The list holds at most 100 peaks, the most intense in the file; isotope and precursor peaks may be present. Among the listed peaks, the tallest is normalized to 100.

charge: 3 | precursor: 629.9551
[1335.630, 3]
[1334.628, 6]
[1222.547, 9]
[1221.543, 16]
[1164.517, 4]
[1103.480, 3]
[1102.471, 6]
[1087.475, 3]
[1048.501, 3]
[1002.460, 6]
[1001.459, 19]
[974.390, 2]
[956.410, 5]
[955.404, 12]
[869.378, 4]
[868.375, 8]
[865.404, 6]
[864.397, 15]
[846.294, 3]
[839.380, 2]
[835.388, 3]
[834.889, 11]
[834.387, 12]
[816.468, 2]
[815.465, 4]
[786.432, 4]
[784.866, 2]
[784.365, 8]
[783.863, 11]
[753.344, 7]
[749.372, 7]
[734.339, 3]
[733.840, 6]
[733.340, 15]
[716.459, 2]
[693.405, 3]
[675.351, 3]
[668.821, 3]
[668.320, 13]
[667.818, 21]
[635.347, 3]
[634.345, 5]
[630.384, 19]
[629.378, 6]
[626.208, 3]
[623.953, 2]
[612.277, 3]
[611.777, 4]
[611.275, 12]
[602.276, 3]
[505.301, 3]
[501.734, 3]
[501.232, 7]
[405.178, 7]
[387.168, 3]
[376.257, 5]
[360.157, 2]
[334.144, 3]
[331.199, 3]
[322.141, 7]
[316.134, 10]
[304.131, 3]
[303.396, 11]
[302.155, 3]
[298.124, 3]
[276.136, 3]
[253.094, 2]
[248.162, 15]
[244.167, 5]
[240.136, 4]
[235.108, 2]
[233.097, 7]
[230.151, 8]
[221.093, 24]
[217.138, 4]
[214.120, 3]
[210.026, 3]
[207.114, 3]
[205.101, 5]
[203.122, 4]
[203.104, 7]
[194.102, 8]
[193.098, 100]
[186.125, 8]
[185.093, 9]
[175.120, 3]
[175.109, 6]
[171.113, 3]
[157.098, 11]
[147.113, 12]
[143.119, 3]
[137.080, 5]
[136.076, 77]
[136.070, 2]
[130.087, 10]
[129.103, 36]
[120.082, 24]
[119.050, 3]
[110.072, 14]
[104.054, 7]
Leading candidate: GYTTMLGYHDDEEKTK
Estimated confidence: 99%
Elemental formula: C81H122N20O30S
Calculated mass: 1886.8356 Da
Error: +4.1 ppm
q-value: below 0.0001
Organism: Drosophila melanogaster
Residues whose order the peaks leave open: G1-Y2
Peak assignments: {"104.054": "imm(M)", "110.072": "imm(H)", "129.103": "y_1-H2O", "130.087": "y_1-NH3", "136.076": "imm(Y)", "137.080": "imm(Y) isotope", "143.119": "internal-LG-CO", "147.113": "y_1", "171.113": "internal-LG", "175.109": "internal-TT-CO", "185.093": "internal-TT-H2O", "193.098": "a_2", "194.102": "a_2 isotope", "203.104": "internal-TT", "205.101": "internal-TM-CO", "221.093": "b_2", "230.151": "y_2-H2O", "233.097": "internal-TM", "248.162": "y_2", "253.094": "internal-HD", "302.155": "internal-MLG", "304.131": "b_3-H2O", "316.134": "internal-TTM-H2O", "322.141": "b_3", "334.144": "internal-TTM", "376.257": "y_3", "405.178": "b_4-H2O", "501.232": "y_8++", "501.734": "y_8++ isotope", "505.301": "y_4", "602.276": "y_10-H2O++", "611.275": "y_10++", "611.777": "y_10++ isotope", "612.277": "y_10++ 2nd isotope", "623.953": "prec-H2O+++", "634.345": "y_5", "635.347": "y_5 isotope", "667.818": "y_11++", "668.320": "y_11++ isotope", "668.821": "y_11++ 2nd isotope", "733.340": "y_12++", "733.840": "y_12++ isotope", "734.339": "y_12++ 2nd isotope", "749.372": "y_6", "783.863": "y_13++", "784.365": "y_13++ isotope", "784.866": "y_13++ 2nd isotope", "834.387": "y_14++", "834.889": "y_14++ isotope", "835.388": "y_14++ 2nd isotope", "864.397": "y_7", "865.404": "y_7 isotope", "1001.459": "y_8", "1002.460": "y_8 isotope", "1164.517": "y_9", "1221.543": "y_10", "1222.547": "y_10 isotope", "1334.628": "y_11", "1335.630": "y_11 isotope"}

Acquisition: Source species: Drosophila melanogaster. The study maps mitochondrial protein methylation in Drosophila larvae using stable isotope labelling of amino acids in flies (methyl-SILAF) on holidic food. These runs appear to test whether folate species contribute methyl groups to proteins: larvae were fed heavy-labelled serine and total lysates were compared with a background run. Cleavage enzyme: trypsin. Peptides were fragmented with HCD.